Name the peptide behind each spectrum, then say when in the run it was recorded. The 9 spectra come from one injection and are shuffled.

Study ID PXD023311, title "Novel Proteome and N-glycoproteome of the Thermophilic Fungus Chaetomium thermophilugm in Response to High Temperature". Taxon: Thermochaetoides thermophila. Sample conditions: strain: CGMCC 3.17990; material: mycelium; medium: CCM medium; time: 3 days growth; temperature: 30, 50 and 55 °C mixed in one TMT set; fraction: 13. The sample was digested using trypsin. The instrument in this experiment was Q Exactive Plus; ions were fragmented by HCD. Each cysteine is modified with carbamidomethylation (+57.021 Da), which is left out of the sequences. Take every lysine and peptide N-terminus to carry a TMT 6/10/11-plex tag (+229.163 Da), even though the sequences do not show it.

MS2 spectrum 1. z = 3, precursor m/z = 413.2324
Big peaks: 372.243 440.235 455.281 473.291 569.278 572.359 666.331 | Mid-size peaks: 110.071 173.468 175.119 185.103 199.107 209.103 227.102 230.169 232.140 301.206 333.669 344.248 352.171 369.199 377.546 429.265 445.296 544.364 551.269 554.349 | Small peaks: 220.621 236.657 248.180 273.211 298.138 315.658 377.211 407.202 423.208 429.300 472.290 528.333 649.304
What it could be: {"AATVPEAHGR": 0.99}
Fragment annotation: y(1) 175.119, y(2) 232.140, y(3) 369.199, y(3)(2+) 185.103, y(4) 440.235, y(4)(2+) 220.621, y(5) 569.278, y(6) 666.331, y(6)(2+) 333.669, b(1) 301.206, b(2) 372.243, b(3) 473.291, b(4) 572.359, y(3)-NH3 352.171, y(4)-NH3 423.208, y(5)-H2O 551.269, y(6)-NH3 649.304, b(3)-H2O 455.281, b(4)-H2O 554.349, a(1) 273.211, a(2) 344.248, a(3) 445.296, a(4) 544.364, int. PE-CO 199.107, int. AH 209.103, int. PE 227.102, int. PEA 298.138, imm(H) 110.071, cleaved tag 230.169
Recorded at 7.3 min

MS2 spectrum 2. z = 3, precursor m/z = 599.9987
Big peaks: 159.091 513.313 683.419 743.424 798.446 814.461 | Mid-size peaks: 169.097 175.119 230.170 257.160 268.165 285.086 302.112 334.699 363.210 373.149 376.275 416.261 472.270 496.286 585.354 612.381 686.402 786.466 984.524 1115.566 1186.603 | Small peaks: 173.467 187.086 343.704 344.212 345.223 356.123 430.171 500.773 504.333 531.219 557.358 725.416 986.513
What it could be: {"NQLTGAWDAVPAVAR": 0.99}
Fragment annotation: y(1) 175.119, y(3) 345.223, y(4) 416.261, y(5) 513.313, y(5)(2+) 257.160, y(6) 612.381, y(7) 683.419, y(8) 798.446, y(9) 984.524, b(1) 344.212, b(2) 472.270, b(3) 585.354, b(4) 686.402, b(5) 743.424, b(6) 814.461, b(8) 1115.566, b(9) 1186.603, y(5)-NH3 496.286, b(5)-H2O 725.416, a(3) 557.358, a(6) 786.466, int. PA 169.097, int. AVP 268.165, int. WD 302.112, int. AWD 373.149, int. GAWD 430.171, imm(W) 159.091, cleaved tag 230.170
Recorded at 25.6 min

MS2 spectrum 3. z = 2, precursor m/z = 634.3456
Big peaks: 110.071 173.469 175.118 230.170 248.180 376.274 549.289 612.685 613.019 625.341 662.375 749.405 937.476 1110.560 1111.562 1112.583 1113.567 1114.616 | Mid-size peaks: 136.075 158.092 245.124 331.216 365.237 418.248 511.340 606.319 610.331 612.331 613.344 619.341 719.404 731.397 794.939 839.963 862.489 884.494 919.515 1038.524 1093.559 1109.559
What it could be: {"TSMLSLGSSR": 0.99}
Fragment annotation: y(1) 175.118, y(6) 606.319, y(7) 719.404, y(9) 937.476, b(1) 331.216, b(2) 418.248, b(3) 549.289, b(4) 662.375, b(5) 749.405, b(6) 862.489, b(7) 919.515, y(1)-NH3 158.092, y(2)-NH3 245.124, b(5)-H2O 731.397, prec-H2O(2+) 625.341, cleaved tag 230.170
Recorded at 19.3 min

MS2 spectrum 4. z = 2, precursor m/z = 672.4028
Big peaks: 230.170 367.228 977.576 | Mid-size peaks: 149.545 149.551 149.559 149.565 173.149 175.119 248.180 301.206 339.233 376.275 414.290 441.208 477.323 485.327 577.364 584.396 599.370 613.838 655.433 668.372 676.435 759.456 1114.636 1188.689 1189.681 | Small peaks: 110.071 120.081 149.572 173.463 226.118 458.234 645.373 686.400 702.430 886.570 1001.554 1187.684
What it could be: {"HPLVPIPADR": 0.99}
Fragment annotation: y(1) 175.119, y(4) 458.234, y(6) 668.372, y(9) 977.576, b(1) 367.228, b(3) 577.364, b(4) 676.435, b(6) 886.570, y(4)-NH3 441.208, a(1) 339.233, imm(H) 110.071, cleaved tag 230.170
Recorded at 15.2 min

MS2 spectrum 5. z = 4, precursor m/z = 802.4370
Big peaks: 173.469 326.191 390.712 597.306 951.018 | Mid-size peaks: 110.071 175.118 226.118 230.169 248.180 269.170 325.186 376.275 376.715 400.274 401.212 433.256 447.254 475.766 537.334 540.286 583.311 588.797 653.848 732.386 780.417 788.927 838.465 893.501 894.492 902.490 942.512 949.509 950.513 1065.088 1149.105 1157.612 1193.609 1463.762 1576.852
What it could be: {"AVHNEIGENLPQVIAEEVNKYPER": 0.99}
Fragment annotation: y(1) 175.118, y(3) 401.212, y(10) 1463.762, y(10)(2+) 732.386, y(11) 1576.852, y(11)(2+) 788.927, y(12)(2+) 838.465, y(13)(2+) 902.490, y(14)(2+) 951.018, y(18)(2+) 1157.612, b(2) 400.274, b(3) 537.334, b(3)(2+) 269.170, b(4)(2+) 326.191, b(5) 780.417, b(5)(2+) 390.712, b(6) 893.501, b(6)(2+) 447.254, b(7) 950.513, b(7)(2+) 475.766, b(8)(2+) 540.286, b(9) 1193.609, b(9)(2+) 597.306, b(10)(2+) 653.848, y(14)-NH3(2+) 942.512, y(18)-NH3(2+) 1149.105, b(9)-NH3(2+) 588.797, int. PQ 226.118, int. NLP 325.186, imm(H) 110.071, cleaved tag 230.169
Recorded at 28.0 min

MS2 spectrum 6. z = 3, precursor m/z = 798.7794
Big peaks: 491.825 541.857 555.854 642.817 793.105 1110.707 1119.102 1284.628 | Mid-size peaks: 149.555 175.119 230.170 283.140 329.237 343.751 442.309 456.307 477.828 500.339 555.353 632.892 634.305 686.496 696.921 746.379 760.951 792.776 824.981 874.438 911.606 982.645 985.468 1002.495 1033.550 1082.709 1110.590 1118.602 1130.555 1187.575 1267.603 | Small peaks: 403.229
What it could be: {"VKPQAQPGQQQSQQVER": 0.99}
Fragment annotation: y(1) 175.119, y(3) 403.229, y(6) 746.379, y(7) 874.438, y(8) 1002.495, y(9) 1130.555, y(10) 1187.575, y(11) 1284.628, y(11)(2+) 642.817, y(16)(2+) 1033.550, b(1) 329.237, b(2) 686.496, b(2)(2+) 343.751, b(4) 911.606, b(4)(2+) 456.307, b(5) 982.645, b(5)(2+) 491.825, b(6) 1110.707, b(6)(2+) 555.854, b(8)(2+) 632.892, b(9)(2+) 696.921, b(10)(2+) 760.951, b(11)(2+) 824.981, y(8)-NH3 985.468, y(11)-NH3 1267.603, y(11)-NH3(2+) 634.305, a(6) 1082.709, prec-H2O(3+) 792.776, prec-NH3(3+) 793.105, int. QPG 283.140, cleaved tag 230.170
Recorded at 9.0 min

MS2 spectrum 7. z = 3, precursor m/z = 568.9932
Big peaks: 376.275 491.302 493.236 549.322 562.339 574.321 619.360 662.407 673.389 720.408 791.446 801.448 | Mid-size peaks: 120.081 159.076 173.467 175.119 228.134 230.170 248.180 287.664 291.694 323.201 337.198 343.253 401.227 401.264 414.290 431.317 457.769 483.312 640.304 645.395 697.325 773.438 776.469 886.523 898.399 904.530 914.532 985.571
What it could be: {"LACVQLATGADK": 0.99}
Fragment annotation: y(1) 376.275, y(2) 491.302, y(3) 562.339, y(4) 619.360, y(5) 720.408, y(6) 791.446, y(7) 904.530, b(1) 343.253, b(2) 414.290, b(3) 574.321, b(4) 673.389, b(5) 801.448, b(6) 914.532, b(7) 985.571, y(6)-H2O 773.438, y(7)-H2O 886.523, a(4) 645.395, int. TG 159.076, int. VQ 228.134, cleaved tag 230.170
Recorded at 22.2 min

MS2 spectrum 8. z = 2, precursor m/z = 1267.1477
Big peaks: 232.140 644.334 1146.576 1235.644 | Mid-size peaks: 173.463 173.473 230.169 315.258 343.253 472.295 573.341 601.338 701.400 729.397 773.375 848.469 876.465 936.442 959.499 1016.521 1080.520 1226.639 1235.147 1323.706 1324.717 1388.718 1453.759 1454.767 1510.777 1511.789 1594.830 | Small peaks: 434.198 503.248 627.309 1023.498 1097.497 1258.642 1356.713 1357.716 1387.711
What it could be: {"IEEQFM(+15.99)GPPIPLYEPISDGR": 0.99}
Fragment annotation: y(2) 232.140, y(4) 434.198, y(6) 644.334, y(7) 773.375, y(8) 936.442, y(10) 1146.576, y(12) 1356.713, y(13) 1453.759, y(14) 1510.777, b(1) 343.253, b(2) 472.295, b(3) 601.338, b(4) 729.397, b(5) 876.465, b(6) 1023.498, b(7) 1080.520, b(10) 1387.711, y(6)-NH3 627.309, b(6)-CH4SO 959.499, b(7)-CH4SO 1016.521, b(10)-CH4SO 1323.706, a(1) 315.258, a(3) 573.341, a(4) 701.400, a(5) 848.469, prec-CH4SO(2+) 1235.147, int. PLYE 503.248, cleaved tag 230.169, b(10)-CH4SO M+1 1324.717, y(12) M+1 1357.716, b(10) M+1 1388.718, y(13) M+1 1454.767, y(14) M+1 1511.789
Recorded at 31.7 min

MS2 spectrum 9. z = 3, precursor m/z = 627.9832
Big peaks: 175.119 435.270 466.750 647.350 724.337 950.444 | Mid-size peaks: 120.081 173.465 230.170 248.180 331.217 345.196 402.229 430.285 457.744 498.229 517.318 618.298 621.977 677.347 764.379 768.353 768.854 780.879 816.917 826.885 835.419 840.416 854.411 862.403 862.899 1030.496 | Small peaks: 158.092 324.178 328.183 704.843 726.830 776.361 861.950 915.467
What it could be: {"TVSCSADERPDLFR": 0.99}
Fragment annotation: y(1) 175.119, y(3) 435.270, y(5) 647.350, y(5)(2+) 324.178, y(6)(2+) 402.229, y(7)(2+) 466.750, y(12)(2+) 726.830, y(13)(2+) 776.361, b(1) 331.217, b(2) 430.285, b(3) 517.318, b(4) 677.347, b(5) 764.379, b(6) 835.419, b(7) 950.444, b(9)(2+) 618.298, b(11)(2+) 724.337, b(12)(2+) 780.879, b(13)(2+) 854.411, y(1)-NH3 158.092, y(7)-NH3 915.467, y(7)-H2O(2+) 457.744, y(8)-NH3 1030.496, prec-H2O(3+) 621.977, int. DERP 498.229, imm(F) 120.081, cleaved tag 230.170
Recorded at 16.9 min